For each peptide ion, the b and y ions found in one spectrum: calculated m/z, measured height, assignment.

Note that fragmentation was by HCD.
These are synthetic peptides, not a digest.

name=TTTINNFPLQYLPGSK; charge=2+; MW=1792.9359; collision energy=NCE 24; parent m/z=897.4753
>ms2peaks
1) 147.1128|33 = y1
2) 203.1026|34 = b2
3) 291.1663|52 = y3
4) 304.1503|77 = b3
5) 388.2191|1000 = y4
6) 417.2344|45 = b4
7) 501.3031|166 = y5
8) 531.2773|50 = b5
9) 664.3665|132 = y6
10) 745.9037|37 = y13²⁺
11) 792.3887|166 = b7
12) 796.4276|51 = y14²⁺
13) 889.4414|79 = b8
14) 1002.5618|799 = y9
15) 1149.6302|231 = y10
16) 1263.6732|179 = y11
17) 1377.7162|345 = y12
18) 1406.7314|65 = b12
//

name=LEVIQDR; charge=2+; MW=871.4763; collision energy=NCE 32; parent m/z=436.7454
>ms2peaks
1) 175.1190|211 = y1
2) 243.1339|585 = b2
3) 266.1479|17 = y4²⁺
4) 290.1459|40 = y2
5) 315.6821|6 = y5²⁺
6) 342.2024|64 = b3
7) 418.2045|268 = y3
8) 531.2885|476 = y4
9) 630.3569|1000 = y5
10) 759.3995|318 = y6
//

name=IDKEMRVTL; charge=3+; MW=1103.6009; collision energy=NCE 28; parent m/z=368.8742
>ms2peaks
1) 132.1019|578 = y1
2) 229.1183|54 = b2
3) 233.1496|85 = y2
4) 310.1834|16 = y5²⁺
5) 387.2024|171 = b6²⁺
6) 436.7366|43 = b7²⁺
7) 438.7522|185 = y7²⁺
8) 486.2558|12 = b4
9) 487.2604|262 = b8²⁺
10) 488.3191|59 = y4
11) 496.2657|1000 = y8²⁺
12) 619.3596|316 = y5
13) 748.4022|685 = y6
//

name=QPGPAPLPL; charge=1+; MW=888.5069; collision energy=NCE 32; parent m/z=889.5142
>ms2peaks
1) 226.1186|225 = b2
2) 229.1547|1000 = y2
3) 342.2387|28 = y3
4) 380.1928|16 = b4
5) 439.2915|310 = y4
6) 451.2299|77 = b5
7) 510.3286|27 = y5
8) 548.2827|16 = b6
9) 607.3813|80 = y6
10) 661.3668|97 = b7
11) 664.4028|173 = y7
12) 758.4196|43 = b8
13) 761.4556|145 = y8
//

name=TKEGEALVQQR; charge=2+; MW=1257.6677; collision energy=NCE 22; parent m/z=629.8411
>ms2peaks
1) 175.1190|63 = y1
2) 230.1499|667 = b2
3) 303.1775|90 = y2
4) 359.1925|301 = b3
5) 416.2140|29 = b4
6) 431.2361|237 = y3
7) 515.2698|41 = y9²⁺
8) 530.3045|213 = y4
9) 545.2566|193 = b5
10) 579.3173|125 = y10²⁺
11) 616.2937|174 = b6
12) 643.3886|247 = y5
13) 714.4257|341 = y6
14) 729.3777|204 = b7
15) 828.4462|182 = b8
16) 843.4683|78 = y7
17) 900.4897|498 = y8
18) 956.5048|48 = b9
19) 1029.5323|1000 = y9
20) 1084.5634|43 = b10
//

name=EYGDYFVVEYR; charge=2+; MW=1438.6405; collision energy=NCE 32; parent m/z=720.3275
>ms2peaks
1) 175.1190|211 = y1
2) 293.1132|125 = b2
3) 338.1823|790 = y2
4) 350.1347|15 = b3
5) 406.7187|5 = y6²⁺
6) 465.1616|68 = b4
7) 467.2249|454 = y3
8) 488.2504|4 = y7²⁺
9) 566.2933|913 = y4
10) 628.2249|22 = b5
11) 665.3617|1000 = y5
12) 775.2933|9 = b6
13) 812.4301|958 = y6
14) 874.3618|6 = b7
15) 973.4302|4 = b8
16) 975.4935|443 = y7
17) 1090.5204|128 = y8
18) 1147.5419|598 = y9
19) 1310.6052|22 = y10
//

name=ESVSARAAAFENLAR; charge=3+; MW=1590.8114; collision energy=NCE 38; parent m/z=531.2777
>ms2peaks
1) 175.1190|695 = y1
2) 217.0819|141 = b2
3) 246.1561|188 = y2
4) 359.2401|159 = y3
5) 422.2196|47 = b9²⁺
6) 473.2831|604 = y4
7) 595.3254|242 = y11²⁺
8) 602.3256|533 = y5
9) 638.8415|1000 = y12²⁺
10) 688.3757|414 = y13²⁺
11) 731.8917|164 = y14²⁺
12) 749.3940|349 = y6
13) 820.4312|187 = y7
14) 843.4319|55 = b9
15) 891.4683|70 = y8
16) 962.5054|127 = y9
//

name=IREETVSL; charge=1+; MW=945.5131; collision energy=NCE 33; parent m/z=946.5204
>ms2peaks
1) 219.1339|28 = y2
2) 270.1924|104 = b2
3) 399.2350|74 = b3
4) 528.2776|160 = b4
5) 629.3253|56 = b5
6) 728.3937|83 = b6
7) 815.4258|144 = b7
8) 833.4363|1000 = y7
//

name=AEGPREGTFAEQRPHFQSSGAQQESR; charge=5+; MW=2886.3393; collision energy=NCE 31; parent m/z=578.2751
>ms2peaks
1) 175.1190|184 = y1
2) 201.0870|177 = b2
3) 258.1085|41 = b3
4) 260.1297|42 = y4²⁺
5) 262.1510|681 = y2
6) 324.1590|34 = y5²⁺
7) 391.1936|774 = y3
8) 508.7434|19 = b10²⁺
9) 519.2521|958 = y4
10) 555.2693|64 = b15³⁺
11) 604.2922|90 = b16³⁺
12) 640.3049|32 = b6
13) 646.9783|458 = b17³⁺
14) 647.3107|591 = y5
15) 648.3087|112 = y17³⁺
16) 675.9890|249 = b18³⁺
17) 697.3264|22 = b7
18) 697.3315|22 = y18³⁺
19) 704.9997|70 = b19³⁺
20) 715.3445|205 = b13²⁺
21) 718.3478|1000 = y6
22) 724.0069|799 = b20³⁺
23) 747.6859|488 = b21³⁺
24) 775.3693|57 = y7
25) 790.3721|132 = b22³⁺
26) 798.3741|34 = b8
27) 832.4004|264 = b15²⁺
28) 862.4013|29 = y8
29) 905.9346|154 = b16²⁺
30) 945.4424|31 = b9
31) 949.4333|36 = y9
32) 969.9639|88 = b17²⁺
33) 1013.4799|21 = b18²⁺
34) 1085.5067|51 = b20²⁺
35) 1121.0253|47 = b21²⁺
36) 1145.5222|43 = b11
//

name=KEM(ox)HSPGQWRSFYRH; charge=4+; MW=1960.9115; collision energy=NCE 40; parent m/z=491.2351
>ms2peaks
1) 156.0768|617 = y1
2) 271.6232|218 = b4²⁺
3) 312.1779|21 = y2
4) 315.1392|76 = b5²⁺
5) 405.1802|44 = b3
6) 433.2250|60 = y6²⁺
7) 445.2231|136 = y10³⁺
8) 474.2338|31 = y11³⁺
9) 475.2412|43 = y3
10) 519.9201|27 = y12³⁺
11) 526.2646|93 = y7²⁺
12) 542.2391|219 = b4
13) 590.2939|304 = y8²⁺
14) 618.8047|481 = y9²⁺
15) 622.3096|45 = y4
16) 629.2712|28 = b5
17) 667.3311|1000 = y10²⁺
18) 709.3416|107 = y5
19) 710.8471|309 = y11²⁺
20) 779.3765|57 = y12²⁺
//

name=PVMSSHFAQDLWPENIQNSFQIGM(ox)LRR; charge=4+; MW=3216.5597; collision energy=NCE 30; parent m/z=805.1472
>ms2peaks
1) 175.1190|44 = y1
2) 197.1284|111 = b2
3) 320.1496|20 = b6²⁺
4) 328.1689|14 = b3
5) 393.6838|19 = b7²⁺
6) 415.2010|12 = b4
7) 429.2024|11 = b8²⁺
8) 493.2317|31 = b9²⁺
9) 550.7451|436 = b10²⁺
10) 606.9808|315 = y15³⁺
11) 619.3271|30 = y10²⁺
12) 639.2919|34 = b6
13) 669.0073|52 = y16³⁺
14) 683.3564|72 = y11²⁺
15) 700.3268|85 = b12²⁺
16) 739.8984|38 = y12²⁺
17) 748.8532|15 = b13²⁺
18) 786.3604|38 = b7
19) 796.9199|137 = y13²⁺
20) 861.4412|84 = y14²⁺
21) 909.9676|1000 = y15²⁺
22) 985.4560|32 = b9
23) 1003.0073|115 = y16²⁺
24) 1007.8201|37 = y25³⁺
25) 1059.5493|31 = y17²⁺
26) 1100.4829|105 = b10
27) 1213.5670|204 = b11
28) 1216.6106|27 = y20²⁺
29) 1399.6464|68 = b12
//